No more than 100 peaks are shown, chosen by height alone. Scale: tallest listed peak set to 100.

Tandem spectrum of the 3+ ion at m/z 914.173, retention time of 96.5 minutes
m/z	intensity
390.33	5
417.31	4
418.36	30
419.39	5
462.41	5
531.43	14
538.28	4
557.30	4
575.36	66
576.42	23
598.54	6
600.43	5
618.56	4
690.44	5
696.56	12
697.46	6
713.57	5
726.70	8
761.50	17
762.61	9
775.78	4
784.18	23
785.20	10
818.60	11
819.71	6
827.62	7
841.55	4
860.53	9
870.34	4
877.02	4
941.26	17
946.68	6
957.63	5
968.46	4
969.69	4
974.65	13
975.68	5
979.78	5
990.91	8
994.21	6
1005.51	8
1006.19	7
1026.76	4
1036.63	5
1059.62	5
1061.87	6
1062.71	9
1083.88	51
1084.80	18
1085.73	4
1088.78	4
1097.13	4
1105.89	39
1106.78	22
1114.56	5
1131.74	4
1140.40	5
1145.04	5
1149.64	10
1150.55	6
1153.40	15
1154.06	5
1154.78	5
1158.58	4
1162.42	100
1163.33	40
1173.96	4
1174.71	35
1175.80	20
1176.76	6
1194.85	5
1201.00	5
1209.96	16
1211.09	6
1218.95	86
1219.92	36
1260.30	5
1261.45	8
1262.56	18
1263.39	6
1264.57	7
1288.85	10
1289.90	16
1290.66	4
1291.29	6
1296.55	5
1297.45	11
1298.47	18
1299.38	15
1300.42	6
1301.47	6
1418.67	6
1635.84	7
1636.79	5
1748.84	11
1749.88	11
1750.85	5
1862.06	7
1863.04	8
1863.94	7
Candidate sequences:
* [+304.2054]-IISLSQLLQEDSLNVADLSSLR with a sodium ion in place of a proton (+21.982 Da) (unlocalised), probability 90%
Observed mass: 2739.497 Da
Peak annotations:
390.33: a1
418.36: b1
419.39: b1+i
462.41: y4
531.43: b2
557.30: y5-18
575.36: y5
576.42: y5+i
600.43: b3-18
618.56: b3
690.44: y6
713.57: b4-18
761.50: y7
762.61: y7+i
784.18: b11^2
818.60: b5
819.71: b5+i
827.62: b12^2
841.55: y15^2
860.53: y8
941.26: b14^2
946.68: b6
957.63: y9-17
974.65: y9
975.68: y9+i
1005.51: y18^2
1059.62: b7
1083.88: b17^2
1105.89: y20^2
1153.40: y21-18^2
1154.78: b8-18
1162.42: y21^2
1174.71: y11
1175.80: y11+i

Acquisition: organism=Rattus rattus. Recorded for this sample: material: INS-1E insulinoma cells; strain: INS-1E. The sample was digested using trypsin. Fragmentation: CID; instrument: LTQ Orbitrap Velos. The fragment scans are low resolution (about ±0.5 m/z).